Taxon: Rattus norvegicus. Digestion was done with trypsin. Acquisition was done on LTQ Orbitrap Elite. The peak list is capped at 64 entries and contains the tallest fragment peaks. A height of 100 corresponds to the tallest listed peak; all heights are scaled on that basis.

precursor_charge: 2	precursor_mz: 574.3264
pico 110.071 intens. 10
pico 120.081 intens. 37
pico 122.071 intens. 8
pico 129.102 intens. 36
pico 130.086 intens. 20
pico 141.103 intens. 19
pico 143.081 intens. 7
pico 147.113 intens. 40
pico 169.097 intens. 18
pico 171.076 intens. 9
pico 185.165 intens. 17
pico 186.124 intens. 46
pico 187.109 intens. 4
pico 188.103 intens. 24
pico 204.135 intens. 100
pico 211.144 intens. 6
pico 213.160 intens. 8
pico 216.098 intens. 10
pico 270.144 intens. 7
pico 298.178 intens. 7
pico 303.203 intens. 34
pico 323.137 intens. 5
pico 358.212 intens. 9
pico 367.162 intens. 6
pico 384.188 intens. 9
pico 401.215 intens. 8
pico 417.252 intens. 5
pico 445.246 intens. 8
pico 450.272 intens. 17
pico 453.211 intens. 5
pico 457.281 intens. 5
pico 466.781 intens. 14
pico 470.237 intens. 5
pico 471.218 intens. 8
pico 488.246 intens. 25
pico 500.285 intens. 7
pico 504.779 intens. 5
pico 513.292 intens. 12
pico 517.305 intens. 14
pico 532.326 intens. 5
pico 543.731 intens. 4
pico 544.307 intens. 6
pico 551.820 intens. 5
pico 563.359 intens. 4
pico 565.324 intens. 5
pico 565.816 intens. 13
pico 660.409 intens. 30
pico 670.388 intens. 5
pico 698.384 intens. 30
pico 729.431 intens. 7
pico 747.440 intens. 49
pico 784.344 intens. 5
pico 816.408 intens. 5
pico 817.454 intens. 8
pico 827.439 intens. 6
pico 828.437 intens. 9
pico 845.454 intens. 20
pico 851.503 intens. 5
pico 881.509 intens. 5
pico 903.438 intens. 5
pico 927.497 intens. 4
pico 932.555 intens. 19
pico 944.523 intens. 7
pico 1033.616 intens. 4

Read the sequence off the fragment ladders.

With a charge of 2+, the precursor at m/z 574.3264 amounts to 1146.638 Da as a neutral molecule.

y ions: C-terminus first, starting mass water plus a proton (19.018):
y1 147.113: +128.095 = K
y2 204.135: +57.022 = G
y3 303.203: +99.068 = V
y4 450.272: +147.069 = F
y5 563.359: +113.087 = L/I
y6 660.409: +97.050 = P
y7 747.440: +87.031 = S
y8 932.555: +185.115 = K(+57.02)
y9 1033.616: +101.061 = T
From the last y ion up to MH+: 114.03 = N

Series: b; read from: N-terminus; start: a proton (1.007):
b2 216.098: +215.091 = a gap that could be N + T, or Q + S
b3 401.215: +185.117 = K(+57.02)
b4 488.246: +87.031 = S
b6 698.384: +210.138 = a gap that could be L/I + P
b7 845.454: +147.070 = F
b8 944.523: +99.069 = V
Whole peptide (MH+, less water) minus the last b ion: 185.11 = a gap that could be G + K

The assignment is NTK(cam)SPLFVGK, and calculation gives its mass as 1146.640 Da. The masses do not tell L from I, so that choice is not read from the ladders.

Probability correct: 90%
Labelled peaks: Imm-F 120.081 | y1-H2O 129.102 | y1-NH3 130.086 | y1 147.113 | y2-H2O 186.124 | y2-NH3 187.109 | a2 188.103 | y2 204.135 | int PL 211.144 | b2 216.098 | int SPL 298.178 | y3 303.203 | int PLF 358.212 | b3-NH3 384.188 | b3 401.215 | int LFVG 417.252 | int SPLF 445.246 | y4 450.272 | int PLFV 457.281 | y8(2+) 466.781 | b4-H2O 470.237 | b4-NH3 471.218 | b4 488.246 | y9(2+) 517.305 | y5 563.359 | precursor-H2O(2+) 565.324 | precursor-NH3(2+) 565.816 | y6 660.409 | a6 670.388 | b6 698.384 | y7-H2O 729.431 | y7 747.440 | a7 817.454 | b7-H2O 827.439 | b7 845.454 | b8-NH3 927.497 | y8 932.555 | b8 944.523 | y9 1033.616